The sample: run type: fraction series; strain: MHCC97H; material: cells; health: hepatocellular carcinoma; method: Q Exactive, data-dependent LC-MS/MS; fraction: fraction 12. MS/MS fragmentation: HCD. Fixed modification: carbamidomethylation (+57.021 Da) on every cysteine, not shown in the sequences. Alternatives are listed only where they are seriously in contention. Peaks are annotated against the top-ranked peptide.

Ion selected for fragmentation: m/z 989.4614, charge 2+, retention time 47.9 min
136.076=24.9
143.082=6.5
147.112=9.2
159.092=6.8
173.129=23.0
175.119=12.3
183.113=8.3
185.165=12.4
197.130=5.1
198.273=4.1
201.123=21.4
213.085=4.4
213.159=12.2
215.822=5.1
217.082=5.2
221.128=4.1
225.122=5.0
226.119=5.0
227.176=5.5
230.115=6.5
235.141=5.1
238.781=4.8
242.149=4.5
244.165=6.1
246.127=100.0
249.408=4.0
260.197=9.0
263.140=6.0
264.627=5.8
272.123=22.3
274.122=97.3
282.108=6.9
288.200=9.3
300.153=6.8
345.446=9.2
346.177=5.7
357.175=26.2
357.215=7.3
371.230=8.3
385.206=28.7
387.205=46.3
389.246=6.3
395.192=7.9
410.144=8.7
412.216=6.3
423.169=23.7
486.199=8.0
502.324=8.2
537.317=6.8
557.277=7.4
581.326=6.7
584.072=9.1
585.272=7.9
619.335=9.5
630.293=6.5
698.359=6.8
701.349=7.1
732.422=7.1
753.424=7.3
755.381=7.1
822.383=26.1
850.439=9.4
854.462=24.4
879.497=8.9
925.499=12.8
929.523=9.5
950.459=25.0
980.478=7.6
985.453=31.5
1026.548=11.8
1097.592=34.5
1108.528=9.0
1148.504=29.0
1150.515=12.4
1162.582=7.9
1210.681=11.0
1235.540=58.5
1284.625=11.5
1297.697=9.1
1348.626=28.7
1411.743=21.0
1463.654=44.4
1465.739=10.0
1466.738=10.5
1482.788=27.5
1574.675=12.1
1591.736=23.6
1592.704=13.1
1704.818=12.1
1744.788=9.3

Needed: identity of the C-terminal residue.
K, that is, lysine.

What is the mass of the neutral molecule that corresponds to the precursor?
M = (m/z − 1.00728) × 2 = 1976.908 Da.

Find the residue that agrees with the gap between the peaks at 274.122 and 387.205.
Gap 113.083: leucine or isoleucine (L/I), residue mass 113.084.

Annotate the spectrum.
[(147.11, "y1"), (260.20, "y2"), (502.32, "y4"), (822.38, "y6"), (985.45, "y7"), (1148.50, "y8"), (1235.54, "y9"), (1348.63, "y10"), (1463.65, "y11"), (1704.82, "y13"), (274.12, "b2"), (387.21, "b3"), (630.29, "b5"), (371.23, "y3-H2O"), (1574.68, "y12-NH3"), (246.13, "a2"), (173.13, "internal LS-CO"), (183.11, "internal LS-H2O"), (201.12, "internal LS"), (227.18, "internal LL"), (242.15, "internal LQ"), (357.18, "internal LQD"), (136.08, "immonium Y")]

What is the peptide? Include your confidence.
CLLQDLSYYCCLELK (very high, 99%)

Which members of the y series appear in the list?
y1, y2, y4, y6, y7, y8, y9, y10, y11 and y13.

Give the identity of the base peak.
The ion at m/z 246.127 is a2, corresponding to the first 2 residues (CL), charge 1+, minus CO.